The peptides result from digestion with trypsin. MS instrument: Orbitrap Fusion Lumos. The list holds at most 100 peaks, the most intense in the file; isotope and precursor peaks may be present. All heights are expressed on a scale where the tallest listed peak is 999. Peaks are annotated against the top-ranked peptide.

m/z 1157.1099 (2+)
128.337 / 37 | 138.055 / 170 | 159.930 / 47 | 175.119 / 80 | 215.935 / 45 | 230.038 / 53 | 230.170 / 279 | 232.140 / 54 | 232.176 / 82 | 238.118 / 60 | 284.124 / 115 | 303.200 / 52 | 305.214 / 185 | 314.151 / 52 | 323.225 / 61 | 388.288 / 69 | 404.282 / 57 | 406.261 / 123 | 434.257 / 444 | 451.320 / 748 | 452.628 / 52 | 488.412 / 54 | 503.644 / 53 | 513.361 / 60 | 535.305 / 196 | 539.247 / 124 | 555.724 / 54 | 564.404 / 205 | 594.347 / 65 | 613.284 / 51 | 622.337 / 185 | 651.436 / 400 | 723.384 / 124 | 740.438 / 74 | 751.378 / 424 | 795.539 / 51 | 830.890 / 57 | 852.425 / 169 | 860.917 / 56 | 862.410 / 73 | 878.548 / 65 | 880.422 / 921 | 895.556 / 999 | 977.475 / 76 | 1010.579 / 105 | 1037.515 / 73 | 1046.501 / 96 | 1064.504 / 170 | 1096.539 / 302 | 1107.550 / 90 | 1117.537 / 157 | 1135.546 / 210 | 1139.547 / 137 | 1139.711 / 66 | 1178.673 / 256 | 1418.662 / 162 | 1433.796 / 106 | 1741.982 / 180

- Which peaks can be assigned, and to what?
  - 451.320: y1 +K(tmtpro)
- 564.404: y2 +L
- 651.436: y3 +S
- 895.556: y5 +PF
- 1010.579: y6 +D
- 1178.673: y8 +PA
- 1433.796: y11 +PSA
- 434.257: b1 +(tmtpro)-E
- 535.305: b2 +T
- 622.337: b3 +S
- 751.378: b4 +E
- 880.422: b5 +E
- 977.475: b6 +P
- 1064.504: b7 +S
- 1135.546: b8 +A
- 1418.662: b11 +PAD
- 862.410: b5-H2O
- 1046.501: b7-H2O
- 1117.537: b8-H2O
- 406.261: a1
- 594.347: a3
- 723.384: a4
- 852.425: a5
- 1107.550: a8
- 284.124: PAD internal
- 539.247: PSAPAD internal
- 305.214: cleaved tag

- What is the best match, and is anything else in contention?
  (tmtpro)-ETSEEPSAPADPFSLK(tmtpro)
Match probability: 99%
Could also be: nothing close

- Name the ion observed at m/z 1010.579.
  m/z 1010.579 corresponds to y6, i.e. the last 6 residues (DPFSLK), charge 1+.